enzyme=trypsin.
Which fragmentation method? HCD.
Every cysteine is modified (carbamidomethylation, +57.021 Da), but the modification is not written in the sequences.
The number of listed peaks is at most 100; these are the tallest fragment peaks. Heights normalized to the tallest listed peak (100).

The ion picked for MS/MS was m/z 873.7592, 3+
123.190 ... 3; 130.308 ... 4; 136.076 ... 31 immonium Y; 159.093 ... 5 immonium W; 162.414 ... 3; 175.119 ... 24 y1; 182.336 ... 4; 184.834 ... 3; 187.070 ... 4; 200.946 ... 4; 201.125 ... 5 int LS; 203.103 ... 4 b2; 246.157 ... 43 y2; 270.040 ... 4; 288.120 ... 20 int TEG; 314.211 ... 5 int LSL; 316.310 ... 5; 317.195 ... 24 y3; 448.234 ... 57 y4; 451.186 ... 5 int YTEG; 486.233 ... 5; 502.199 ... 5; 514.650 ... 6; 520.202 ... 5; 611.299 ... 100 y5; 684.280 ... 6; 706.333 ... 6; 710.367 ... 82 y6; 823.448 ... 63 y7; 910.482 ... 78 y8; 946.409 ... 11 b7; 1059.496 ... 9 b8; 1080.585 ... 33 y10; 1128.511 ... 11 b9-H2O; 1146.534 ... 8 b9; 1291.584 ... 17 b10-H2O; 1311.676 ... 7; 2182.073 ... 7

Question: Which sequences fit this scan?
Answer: TTYHWQELSYTEGLSLVYMAAR (prob. 0.99)